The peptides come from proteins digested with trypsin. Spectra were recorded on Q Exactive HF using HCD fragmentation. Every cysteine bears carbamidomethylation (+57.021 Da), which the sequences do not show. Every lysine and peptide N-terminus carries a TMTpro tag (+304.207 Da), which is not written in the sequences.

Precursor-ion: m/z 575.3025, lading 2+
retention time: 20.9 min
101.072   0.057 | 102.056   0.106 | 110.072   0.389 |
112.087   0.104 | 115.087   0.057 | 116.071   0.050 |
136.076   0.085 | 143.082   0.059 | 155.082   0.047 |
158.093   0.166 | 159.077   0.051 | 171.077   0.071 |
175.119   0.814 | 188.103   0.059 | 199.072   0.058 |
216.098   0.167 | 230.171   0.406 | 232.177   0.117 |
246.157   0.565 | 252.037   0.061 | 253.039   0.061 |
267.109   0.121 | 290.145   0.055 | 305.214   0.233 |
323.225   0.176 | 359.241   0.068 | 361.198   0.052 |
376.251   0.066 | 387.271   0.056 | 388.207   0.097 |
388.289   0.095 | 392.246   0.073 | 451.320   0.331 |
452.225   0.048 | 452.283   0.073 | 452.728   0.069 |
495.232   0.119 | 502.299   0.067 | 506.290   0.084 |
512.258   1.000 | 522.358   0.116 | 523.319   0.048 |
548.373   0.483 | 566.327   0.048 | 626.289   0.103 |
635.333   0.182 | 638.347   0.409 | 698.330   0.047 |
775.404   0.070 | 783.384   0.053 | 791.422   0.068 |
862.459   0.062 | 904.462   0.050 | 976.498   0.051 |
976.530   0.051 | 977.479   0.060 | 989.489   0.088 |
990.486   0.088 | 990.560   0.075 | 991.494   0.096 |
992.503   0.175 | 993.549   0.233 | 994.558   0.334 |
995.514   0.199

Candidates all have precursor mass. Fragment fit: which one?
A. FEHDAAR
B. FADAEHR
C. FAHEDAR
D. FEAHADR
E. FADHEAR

E. Per candidate, the matched b and y ions number 6 for A, 6 for B, 7 for C, 4 for D and 9 for E.

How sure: 99%
Assignments: 512.258 = y4, 175.119 = y1, 246.157 = y2, 638.347 = b3, 110.072 = imm H, 305.214 = cleaved tag, 158.093 = y1-NH3, 267.109 = HE internal, 495.232 = y4-NH3, 102.056 = imm E, 112.087 = imm R-NH3, 388.207 = b4++, 452.283 = b1, 775.404 = b4, 452.728 = b5++, 523.319 = b2